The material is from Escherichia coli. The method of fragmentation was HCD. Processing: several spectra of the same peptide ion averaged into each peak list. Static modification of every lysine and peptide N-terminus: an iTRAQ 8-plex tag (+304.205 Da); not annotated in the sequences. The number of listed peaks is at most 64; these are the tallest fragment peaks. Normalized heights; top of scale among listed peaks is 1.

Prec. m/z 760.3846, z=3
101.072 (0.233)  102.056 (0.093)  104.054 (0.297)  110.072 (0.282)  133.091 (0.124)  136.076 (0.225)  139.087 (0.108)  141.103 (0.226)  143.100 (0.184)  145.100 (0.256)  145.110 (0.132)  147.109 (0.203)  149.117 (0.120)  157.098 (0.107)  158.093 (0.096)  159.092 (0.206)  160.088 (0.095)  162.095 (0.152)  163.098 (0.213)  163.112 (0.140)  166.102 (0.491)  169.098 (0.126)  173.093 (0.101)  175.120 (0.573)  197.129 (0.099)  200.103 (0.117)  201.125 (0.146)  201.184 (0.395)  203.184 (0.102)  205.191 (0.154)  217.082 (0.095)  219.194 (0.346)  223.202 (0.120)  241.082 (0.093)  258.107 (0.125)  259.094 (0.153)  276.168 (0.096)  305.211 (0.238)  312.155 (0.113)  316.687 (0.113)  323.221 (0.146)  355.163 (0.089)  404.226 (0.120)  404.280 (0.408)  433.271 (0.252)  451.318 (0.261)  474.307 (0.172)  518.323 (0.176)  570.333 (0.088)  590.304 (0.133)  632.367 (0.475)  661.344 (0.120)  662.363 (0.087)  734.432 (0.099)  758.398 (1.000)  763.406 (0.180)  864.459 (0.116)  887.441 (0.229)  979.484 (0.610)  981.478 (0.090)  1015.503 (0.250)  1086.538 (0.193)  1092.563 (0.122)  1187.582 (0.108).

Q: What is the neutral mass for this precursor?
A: Result 2278.132 Da; calc: (m/z − 1.00728) × 3.

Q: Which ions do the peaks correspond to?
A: 175.12 [y_1 +R]; 276.17 [y_2 +T]; 404.23 [y_3 +Q]; 590.30 [y_4 +W]; 661.34 [y_5 +A]; 758.40 [y_6 +P]; 887.44 [y_7 +E]; 1015.50 [y_8 +Q]; 1086.54 [y_9 +A]; 1187.58 [y_10 +T]; 404.28 [b_1 +V]; 518.32 [b_2 +N]; 632.37 [b_3 +N]; 763.41 [b_4 +M]; 864.46 [b_5 +T]; 979.48 [b_6 +D]; 1092.56 [b_7 +L]; 158.09 [y_1-17]; 141.10 [internal PA-28]; 145.10 [internal TA-28]; 169.10 [internal PA]; 173.09 [internal TA]; 200.10 [internal AQ]; 217.08 [internal TD]; 258.11 [internal QE]; 355.16 [internal QEP]; 101.07 [immonium Q]; 102.06 [immonium E]; 104.05 [immonium M]; 159.09 [immonium W]; 305.21 [tag ion]

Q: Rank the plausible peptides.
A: VNNMTDLTAQEPAWQTR, probability 99%

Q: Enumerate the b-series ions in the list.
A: b1, b2, b3, b4, b5, b6 and b7.

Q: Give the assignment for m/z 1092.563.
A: m/z 1092.563 is assigned as b_7, that is, the first 7 residues (VNNMTDL), charge 1+.

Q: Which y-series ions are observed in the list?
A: y1, y2, y3, y4, y5, y6, y7, y8, y9 and y10.